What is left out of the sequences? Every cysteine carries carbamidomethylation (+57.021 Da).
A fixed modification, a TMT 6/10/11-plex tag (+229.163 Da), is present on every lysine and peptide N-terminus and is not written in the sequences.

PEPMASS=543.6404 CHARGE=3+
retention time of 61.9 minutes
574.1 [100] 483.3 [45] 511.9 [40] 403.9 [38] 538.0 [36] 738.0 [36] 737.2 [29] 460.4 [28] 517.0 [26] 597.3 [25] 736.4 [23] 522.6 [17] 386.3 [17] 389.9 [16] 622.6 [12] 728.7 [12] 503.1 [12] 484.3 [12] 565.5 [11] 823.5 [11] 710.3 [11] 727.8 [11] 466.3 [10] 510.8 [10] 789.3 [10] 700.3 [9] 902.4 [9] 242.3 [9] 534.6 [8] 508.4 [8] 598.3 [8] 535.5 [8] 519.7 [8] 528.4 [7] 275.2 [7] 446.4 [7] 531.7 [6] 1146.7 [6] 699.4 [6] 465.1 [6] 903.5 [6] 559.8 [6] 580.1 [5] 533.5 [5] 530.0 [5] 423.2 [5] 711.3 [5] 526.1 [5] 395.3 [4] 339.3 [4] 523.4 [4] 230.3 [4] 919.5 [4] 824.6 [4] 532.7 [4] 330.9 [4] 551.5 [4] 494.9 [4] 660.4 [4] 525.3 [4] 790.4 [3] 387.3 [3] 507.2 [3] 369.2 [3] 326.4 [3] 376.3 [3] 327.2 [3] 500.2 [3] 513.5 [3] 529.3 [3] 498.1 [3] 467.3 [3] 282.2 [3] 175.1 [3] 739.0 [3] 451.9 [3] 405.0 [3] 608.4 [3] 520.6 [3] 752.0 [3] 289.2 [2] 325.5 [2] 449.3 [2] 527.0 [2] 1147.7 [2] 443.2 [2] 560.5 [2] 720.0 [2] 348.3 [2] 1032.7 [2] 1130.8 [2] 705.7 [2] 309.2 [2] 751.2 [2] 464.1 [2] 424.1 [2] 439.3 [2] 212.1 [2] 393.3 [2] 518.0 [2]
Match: YRQELINPPGGR
ID confidence: 0.99
Mods: only the fixed ones | Elemental formula: C69[13C]4H118N21[15N]O20 | Precursor error: -0.2 ppm | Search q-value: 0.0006 | From protein: Developmentally-regulated G-protein 3 (PAPYR_10559, A0ABQ8U8H5) | Position in protein: 37-48 | Taxon: Paratrimastix pyriformis | Neutral mass: 1627.899 Da | Residues whose order the peaks leave open: R2-E4
Peaks accounted for: 574.1 b7++ | 483.3 y5 | 403.9 b4++ | 460.4 b5++ | 517.0 b6++ | 597.3 y6 | 386.3 y4 | 622.6 b8++ | 484.3 y5 isotope | 823.5 y8 | 710.3 y7 | 727.8 b11++ | 466.3 y5-NH3 | 789.3 b4-NH3 | 242.3 y5++ | 598.3 y6 isotope | 1146.7 b7 | 699.4 b10++ | 711.3 y7 isotope | 919.5 b5 | 824.6 y8 isotope | 790.4 b4-NH3 isotope | 387.3 y4 isotope | 369.2 y4-NH3 | 467.3 y5-NH3 isotope | 175.1 y1 | 289.2 y3 | 1147.7 b7 isotope | 1032.7 b6 | 393.3 b1

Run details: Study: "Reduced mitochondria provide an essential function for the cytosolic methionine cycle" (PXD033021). Species: Paratrimastix pyriformis. Sample conditions: material: cells; tmt channels: differential centrifugation subcellular fractions (LOPIT). The proteins were cleaved with trypsin. MS instrument: Orbitrap Fusion | fragmentation: CID. Low-resolution MS/MS; allow 0.5 m/z on fragment masses.